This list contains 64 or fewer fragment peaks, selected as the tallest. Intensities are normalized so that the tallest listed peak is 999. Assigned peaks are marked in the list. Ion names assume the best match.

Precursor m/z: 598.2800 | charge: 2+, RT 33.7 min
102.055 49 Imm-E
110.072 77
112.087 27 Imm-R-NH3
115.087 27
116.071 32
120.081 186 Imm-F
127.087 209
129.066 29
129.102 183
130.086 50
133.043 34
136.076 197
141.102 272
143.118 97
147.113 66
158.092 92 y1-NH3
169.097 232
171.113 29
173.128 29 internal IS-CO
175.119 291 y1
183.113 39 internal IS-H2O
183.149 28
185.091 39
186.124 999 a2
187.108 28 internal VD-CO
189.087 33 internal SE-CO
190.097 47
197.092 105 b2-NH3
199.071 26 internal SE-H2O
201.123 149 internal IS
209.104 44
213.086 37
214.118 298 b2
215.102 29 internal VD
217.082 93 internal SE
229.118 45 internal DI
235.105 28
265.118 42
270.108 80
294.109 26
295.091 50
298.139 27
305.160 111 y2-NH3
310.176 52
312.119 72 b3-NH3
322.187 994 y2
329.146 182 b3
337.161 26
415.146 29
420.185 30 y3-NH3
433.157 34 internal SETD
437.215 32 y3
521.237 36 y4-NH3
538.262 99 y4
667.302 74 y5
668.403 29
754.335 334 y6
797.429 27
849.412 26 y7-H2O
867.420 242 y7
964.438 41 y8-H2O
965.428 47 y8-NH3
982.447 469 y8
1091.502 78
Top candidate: NVDISETDFR
Confidence in the match: 99%
Mods: none | Formula: C50H78N14O20 | Monoisotopic mass: 1194.5517 Da | Bonds covered: 8 of 9 | Observed mass: 1194.545 Da

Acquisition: Species of origin: Homo sapiens. Experimental condition: material: cell culture supernatant; extract: secreted protein fraction; treatment: interleukin 1-beta; method: data-dependent LC-MS/MS, Q Exactive, label-free. Note that fragmentation was by HCD.